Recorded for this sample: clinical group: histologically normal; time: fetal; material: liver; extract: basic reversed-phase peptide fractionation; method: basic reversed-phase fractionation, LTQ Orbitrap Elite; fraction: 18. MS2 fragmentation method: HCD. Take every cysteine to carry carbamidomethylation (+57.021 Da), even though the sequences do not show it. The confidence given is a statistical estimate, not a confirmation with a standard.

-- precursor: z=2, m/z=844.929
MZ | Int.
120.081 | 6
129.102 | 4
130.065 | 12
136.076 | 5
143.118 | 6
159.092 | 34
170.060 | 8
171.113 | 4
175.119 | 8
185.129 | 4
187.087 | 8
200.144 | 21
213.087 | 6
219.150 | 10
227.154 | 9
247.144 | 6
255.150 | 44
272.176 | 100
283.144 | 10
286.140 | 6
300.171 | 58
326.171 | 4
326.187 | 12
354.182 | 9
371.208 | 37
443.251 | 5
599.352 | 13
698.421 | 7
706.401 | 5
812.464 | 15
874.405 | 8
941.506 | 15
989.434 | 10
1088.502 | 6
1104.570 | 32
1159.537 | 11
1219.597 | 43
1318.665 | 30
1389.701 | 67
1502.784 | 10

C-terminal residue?
Valine [V].

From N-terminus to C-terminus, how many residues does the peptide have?
Its length is 14 residues.

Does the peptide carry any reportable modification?
Negative.

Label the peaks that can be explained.
443.251 -> y4 | 599.352 -> y5 +R | 698.421 -> y6 +V | 812.464 -> y7 +N | 941.506 -> y8 +E | 1104.570 -> y9 +Y | 1219.597 -> y10 +D | 1318.665 -> y11 +V | 1389.701 -> y12 +A | 1502.784 -> y13 +L | 300.171 -> b2 +WL | 371.208 -> b3 +A | 272.176 -> a2 | 143.118 -> int. AV-CO | 171.113 -> int. AV | 185.129 -> int. LA | 213.087 -> int. PD | 286.140 -> int. AVD | 326.171 -> int. PDI | 136.076 -> imm Y | 159.092 -> imm W

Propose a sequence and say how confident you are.
WLAVDYENVRPDIV (90%)

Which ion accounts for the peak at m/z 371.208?
It is b3 at m/z 371.208: the first 3 residues (WLA), charge 1+.